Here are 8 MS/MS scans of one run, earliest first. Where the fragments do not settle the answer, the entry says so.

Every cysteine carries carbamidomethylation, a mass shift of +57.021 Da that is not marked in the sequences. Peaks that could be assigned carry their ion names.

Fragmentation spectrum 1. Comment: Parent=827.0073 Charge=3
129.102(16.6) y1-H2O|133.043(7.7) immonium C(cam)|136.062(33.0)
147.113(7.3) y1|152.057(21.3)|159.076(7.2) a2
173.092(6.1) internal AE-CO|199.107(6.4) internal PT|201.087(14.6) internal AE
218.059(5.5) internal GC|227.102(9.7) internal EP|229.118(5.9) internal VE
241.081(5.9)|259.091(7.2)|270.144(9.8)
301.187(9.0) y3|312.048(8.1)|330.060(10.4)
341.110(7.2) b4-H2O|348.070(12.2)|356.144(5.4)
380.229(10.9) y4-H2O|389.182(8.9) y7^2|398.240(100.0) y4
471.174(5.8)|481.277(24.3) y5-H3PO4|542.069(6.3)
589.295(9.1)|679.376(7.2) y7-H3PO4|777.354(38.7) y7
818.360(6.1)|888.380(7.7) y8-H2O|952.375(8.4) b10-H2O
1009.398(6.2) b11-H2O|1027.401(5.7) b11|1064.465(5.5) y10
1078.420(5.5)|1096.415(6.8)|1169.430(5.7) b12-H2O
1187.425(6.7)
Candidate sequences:
1. EGDGASHTSQGCVESAEPTT(+79.97)PPGK, probable, 85%
Calculated mass: 2478.0006 Da
Bond coverage: 6 of 23
Precursor neutral mass: 2478.000 Da

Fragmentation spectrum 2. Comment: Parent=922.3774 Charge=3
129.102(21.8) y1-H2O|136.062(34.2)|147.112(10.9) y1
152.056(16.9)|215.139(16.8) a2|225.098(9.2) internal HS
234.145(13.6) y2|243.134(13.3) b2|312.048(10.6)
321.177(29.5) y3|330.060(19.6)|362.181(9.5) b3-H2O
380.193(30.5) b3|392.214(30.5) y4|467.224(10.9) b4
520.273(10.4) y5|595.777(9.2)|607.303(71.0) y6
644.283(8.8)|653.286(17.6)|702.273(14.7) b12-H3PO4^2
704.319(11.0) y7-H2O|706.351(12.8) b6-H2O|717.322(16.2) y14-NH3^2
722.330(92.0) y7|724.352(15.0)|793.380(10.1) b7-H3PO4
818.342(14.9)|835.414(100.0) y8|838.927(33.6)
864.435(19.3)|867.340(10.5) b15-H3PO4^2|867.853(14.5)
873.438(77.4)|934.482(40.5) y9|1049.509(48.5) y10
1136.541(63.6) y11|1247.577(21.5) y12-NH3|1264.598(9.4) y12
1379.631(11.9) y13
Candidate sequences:
1. LEHSKES(+79.97)QES(+79.97)ADQSDVIDSQASSK, probable, 95%
Calculated mass: 2764.1114 Da
Bond coverage: 16 of 23
Precursor neutral mass: 2764.110 Da

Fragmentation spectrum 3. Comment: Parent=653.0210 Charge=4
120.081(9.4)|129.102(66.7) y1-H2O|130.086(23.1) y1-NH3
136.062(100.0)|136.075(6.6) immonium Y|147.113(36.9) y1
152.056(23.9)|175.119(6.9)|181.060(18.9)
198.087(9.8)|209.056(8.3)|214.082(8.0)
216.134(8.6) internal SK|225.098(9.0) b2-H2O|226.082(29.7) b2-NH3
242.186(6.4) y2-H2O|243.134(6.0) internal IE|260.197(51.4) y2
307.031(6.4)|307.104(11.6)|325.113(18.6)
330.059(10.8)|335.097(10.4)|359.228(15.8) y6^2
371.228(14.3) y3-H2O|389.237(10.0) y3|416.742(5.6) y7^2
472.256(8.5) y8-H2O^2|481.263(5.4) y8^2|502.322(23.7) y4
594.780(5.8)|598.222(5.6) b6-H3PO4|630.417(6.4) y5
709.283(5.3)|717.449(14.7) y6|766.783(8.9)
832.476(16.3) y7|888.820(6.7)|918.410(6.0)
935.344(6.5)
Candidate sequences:
1. QNGS(+79.97)NDSDRYSDNDEDSKIELK, possible, 40%
2. QNGSNDSDRYS(+79.97)DNDEDSKIELK, unlikely, 25%
3. QNGSNDS(+79.97)DRYSDNDEDSKIELK, unlikely, 20%
Precursor neutral mass: 2608.055 Da

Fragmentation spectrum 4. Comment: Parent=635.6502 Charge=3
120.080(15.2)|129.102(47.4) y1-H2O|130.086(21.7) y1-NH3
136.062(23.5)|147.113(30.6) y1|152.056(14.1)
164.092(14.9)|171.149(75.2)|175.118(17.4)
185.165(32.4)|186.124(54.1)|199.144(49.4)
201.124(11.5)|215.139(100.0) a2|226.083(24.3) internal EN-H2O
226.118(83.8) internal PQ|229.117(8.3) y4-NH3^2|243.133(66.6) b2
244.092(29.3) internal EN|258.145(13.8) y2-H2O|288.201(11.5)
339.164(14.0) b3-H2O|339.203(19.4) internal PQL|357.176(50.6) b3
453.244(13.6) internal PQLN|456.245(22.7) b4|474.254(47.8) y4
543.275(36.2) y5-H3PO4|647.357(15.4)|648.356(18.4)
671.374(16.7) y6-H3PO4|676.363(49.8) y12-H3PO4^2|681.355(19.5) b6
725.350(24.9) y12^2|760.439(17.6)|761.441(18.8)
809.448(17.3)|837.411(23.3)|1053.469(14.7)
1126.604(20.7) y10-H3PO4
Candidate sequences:
1. LENVPQLNLDKS(+79.97)PTEK, confident, 99%
Calculated mass: 1903.9292 Da
Bond coverage: 6 of 15
Precursor neutral mass: 1903.929 Da

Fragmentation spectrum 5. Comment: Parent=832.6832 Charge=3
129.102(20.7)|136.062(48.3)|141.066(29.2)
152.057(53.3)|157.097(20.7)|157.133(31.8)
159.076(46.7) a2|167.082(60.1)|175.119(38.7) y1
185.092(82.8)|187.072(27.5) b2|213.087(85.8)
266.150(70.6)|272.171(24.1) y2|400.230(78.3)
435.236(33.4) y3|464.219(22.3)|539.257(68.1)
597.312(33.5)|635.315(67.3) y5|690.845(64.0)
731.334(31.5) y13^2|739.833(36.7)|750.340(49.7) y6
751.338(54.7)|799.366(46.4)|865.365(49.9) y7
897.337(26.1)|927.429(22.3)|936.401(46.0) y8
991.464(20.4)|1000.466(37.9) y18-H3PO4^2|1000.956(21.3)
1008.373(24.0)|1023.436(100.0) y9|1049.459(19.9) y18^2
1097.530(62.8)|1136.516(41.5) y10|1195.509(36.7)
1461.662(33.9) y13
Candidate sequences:
1. GEPDPERSS(+79.97)PPMLSADDAEYPR, probable, 85%
2. GEPDPERS(+79.97)SPPMLSADDAEYPR, unlikely, 10%
Calculated mass: 2495.0312 Da
Bond coverage: 12 of 21
Precursor neutral mass: 2495.028 Da

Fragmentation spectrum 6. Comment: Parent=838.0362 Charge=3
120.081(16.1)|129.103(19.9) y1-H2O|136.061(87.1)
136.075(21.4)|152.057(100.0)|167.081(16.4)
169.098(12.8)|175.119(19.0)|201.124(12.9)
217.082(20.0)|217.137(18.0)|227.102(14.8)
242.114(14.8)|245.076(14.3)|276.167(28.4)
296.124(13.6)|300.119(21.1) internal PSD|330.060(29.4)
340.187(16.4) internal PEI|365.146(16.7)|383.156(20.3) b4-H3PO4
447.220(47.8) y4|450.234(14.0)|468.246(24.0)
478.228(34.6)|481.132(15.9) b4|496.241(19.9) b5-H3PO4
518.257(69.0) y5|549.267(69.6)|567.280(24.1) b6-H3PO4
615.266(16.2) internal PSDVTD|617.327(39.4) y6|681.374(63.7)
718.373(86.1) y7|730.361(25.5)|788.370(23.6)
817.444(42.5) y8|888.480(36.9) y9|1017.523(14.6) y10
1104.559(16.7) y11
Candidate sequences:
1. SS(+79.97)PEIAPSDVTDESEAVTVAGNEK, likely, 80%
2. S(+79.97)SPEIAPSDVTDESEAVTVAGNEK, unlikely, 10%
Precursor neutral mass: 2511.087 Da

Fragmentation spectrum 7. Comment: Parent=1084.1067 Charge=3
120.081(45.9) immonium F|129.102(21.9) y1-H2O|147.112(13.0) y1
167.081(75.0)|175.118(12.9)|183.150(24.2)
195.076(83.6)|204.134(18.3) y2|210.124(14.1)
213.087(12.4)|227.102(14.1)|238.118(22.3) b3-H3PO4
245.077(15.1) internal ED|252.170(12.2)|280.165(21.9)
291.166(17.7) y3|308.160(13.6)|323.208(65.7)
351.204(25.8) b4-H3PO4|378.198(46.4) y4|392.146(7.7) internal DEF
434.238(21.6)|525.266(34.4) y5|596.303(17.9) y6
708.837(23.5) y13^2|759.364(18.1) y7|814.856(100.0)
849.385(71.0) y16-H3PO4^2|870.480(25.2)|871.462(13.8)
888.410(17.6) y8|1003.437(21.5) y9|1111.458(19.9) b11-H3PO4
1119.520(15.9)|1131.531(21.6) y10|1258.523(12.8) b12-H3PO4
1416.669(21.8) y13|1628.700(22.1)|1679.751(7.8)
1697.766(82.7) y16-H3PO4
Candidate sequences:
1. AS(+79.97)PITNDGEDEFVPS(+79.97)DGLDKDEYAFSSGK, probable, 95%
Calculated mass: 3249.2952 Da
Bond coverage: 11 of 28
Precursor neutral mass: 3249.298 Da

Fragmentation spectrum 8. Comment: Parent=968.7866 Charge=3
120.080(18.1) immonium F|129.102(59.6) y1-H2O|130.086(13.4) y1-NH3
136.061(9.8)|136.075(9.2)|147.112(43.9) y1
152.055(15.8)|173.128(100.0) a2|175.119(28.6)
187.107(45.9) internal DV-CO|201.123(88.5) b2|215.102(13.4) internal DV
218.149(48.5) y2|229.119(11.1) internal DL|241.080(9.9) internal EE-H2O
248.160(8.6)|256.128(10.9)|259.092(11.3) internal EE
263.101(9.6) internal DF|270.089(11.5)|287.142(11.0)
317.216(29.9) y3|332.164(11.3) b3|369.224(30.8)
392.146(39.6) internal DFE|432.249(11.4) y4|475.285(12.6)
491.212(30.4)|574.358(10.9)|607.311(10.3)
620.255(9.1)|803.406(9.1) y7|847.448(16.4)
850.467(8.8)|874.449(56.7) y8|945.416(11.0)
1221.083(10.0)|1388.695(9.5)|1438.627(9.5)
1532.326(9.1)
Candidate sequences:
1. SLMSS(+79.97)PEDLTKDFEELKAEEIDVAK, likely, 65%
2. SLMS(+79.97)SPEDLTKDFEELKAEEIDVAK, unlikely, 20%
3. SLMSSPEDLT(+79.97)KDFEELKAEEIDVAK, unlikely, 5%
Precursor neutral mass: 2903.338 Da

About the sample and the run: This one is from Mus musculus. Lysis in 8 M urea/HEPES with phosphatase inhibitors, reduction with DTT, alkylation with iodoacetamide, immobilized trypsin digestion, AssayMAP Bravo desalting and TiO2 phosphopeptide enrichment; LC-MS/MS on a Q Exactive. Experimental condition: extract: phosphopeptides (titanium dioxide enrichment). Digestion enzyme: trypsin. Instrument = Q Exactive.